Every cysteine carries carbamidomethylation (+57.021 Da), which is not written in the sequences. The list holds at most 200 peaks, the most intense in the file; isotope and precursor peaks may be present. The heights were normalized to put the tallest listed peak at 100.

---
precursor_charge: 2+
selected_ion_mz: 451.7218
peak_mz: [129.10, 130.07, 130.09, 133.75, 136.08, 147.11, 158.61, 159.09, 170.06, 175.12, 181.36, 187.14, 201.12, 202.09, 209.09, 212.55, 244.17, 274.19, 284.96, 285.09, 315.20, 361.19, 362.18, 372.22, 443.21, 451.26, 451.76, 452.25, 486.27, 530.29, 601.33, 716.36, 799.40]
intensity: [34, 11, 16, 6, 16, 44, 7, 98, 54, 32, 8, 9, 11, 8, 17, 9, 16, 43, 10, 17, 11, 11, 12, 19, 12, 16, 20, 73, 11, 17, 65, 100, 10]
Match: WDAGTGPAK
Confidence in the match: very strong, 99%
Runners-up: -
Modified residues: none
Bonds covered: 6 of 8
Measured neutral mass: 901.429 Da
Residues the ladder does not order: G4-T5, P7-A8
Peak identities:
147.11: y1+
315.20: y3+
372.22: y4+
530.29: y6+
601.33: y7+
716.36: y8+
129.10: y1-H2O+
130.09: y1-NH3+
201.12: y2-NH3+
443.21: p-NH3++
159.09: imm(W)

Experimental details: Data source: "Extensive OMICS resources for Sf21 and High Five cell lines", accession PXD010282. The study covers Spodoptera frugiperda and Trichoplusia ni. The peptides come from proteins digested with trypsin. Where isotope peaks gave a fragment's charge, it was converted to its singly charged m/z.